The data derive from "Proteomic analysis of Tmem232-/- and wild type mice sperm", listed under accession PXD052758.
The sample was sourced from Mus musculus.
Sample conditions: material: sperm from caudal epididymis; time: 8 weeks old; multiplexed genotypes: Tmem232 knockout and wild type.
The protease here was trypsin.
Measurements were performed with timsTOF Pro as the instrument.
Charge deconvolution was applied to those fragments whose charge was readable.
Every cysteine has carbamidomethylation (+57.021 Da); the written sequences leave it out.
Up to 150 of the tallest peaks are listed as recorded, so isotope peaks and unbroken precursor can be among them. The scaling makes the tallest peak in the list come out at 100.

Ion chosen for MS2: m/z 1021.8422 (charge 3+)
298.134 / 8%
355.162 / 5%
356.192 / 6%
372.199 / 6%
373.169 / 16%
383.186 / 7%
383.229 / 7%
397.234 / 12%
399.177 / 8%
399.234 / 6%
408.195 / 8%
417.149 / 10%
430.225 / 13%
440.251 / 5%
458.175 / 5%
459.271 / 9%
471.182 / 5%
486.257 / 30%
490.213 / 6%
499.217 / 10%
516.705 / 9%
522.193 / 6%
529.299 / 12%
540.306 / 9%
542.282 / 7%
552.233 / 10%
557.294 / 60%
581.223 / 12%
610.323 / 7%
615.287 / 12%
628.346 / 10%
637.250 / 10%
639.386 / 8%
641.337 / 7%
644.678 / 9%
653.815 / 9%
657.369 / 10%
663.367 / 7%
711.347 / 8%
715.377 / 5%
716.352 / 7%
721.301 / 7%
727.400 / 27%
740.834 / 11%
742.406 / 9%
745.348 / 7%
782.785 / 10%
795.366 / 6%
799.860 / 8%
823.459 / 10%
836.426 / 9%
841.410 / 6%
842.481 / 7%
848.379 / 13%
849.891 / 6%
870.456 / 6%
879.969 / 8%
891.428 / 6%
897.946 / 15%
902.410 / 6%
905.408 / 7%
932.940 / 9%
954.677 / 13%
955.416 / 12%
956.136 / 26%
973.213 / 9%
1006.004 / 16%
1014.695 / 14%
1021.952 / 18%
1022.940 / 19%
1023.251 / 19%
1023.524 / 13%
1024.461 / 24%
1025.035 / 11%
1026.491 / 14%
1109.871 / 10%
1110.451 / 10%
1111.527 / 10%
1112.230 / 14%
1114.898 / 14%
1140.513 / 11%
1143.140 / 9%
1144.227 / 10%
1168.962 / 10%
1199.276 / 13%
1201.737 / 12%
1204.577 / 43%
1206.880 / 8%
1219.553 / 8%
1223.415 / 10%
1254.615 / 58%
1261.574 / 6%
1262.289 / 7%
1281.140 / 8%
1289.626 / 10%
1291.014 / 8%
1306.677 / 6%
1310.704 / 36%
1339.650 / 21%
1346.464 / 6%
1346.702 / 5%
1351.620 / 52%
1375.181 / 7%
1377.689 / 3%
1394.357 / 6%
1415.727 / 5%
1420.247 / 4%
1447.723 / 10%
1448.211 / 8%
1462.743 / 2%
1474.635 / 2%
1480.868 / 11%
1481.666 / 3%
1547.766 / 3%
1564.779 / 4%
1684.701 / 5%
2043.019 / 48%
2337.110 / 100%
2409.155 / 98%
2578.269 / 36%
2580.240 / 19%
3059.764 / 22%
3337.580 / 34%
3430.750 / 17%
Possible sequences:
1. AVSDLAVALCQAAVTIEPQTGPCAVHCPK, fairly high, 90%
Explained intensity: 26%
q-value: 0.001
From protein: Collagen alpha-1(VII) chain (Col7a1, Q63870)
Residues: 1226-1254
Taxon: Mus musculus
Residues the ladder does not order: A1-D4, L9-A12, A13-I16, P18-C23, A24-K29
Peak annotations: b4-18 (355.162) | b4 (373.169) | b5 (486.257) | a6 (529.299) | b6 (557.294) | y6 (711.347) | b8 (727.400) | y13(2+) (740.834) | y17(2+) (932.940) | b11-17 (1111.527) | y22(2+) (1204.577) | y24-17(2+) (1281.140) | y24(2+) (1289.626) | y12 (1351.620) | y21 (2337.110) | y24 (2578.269)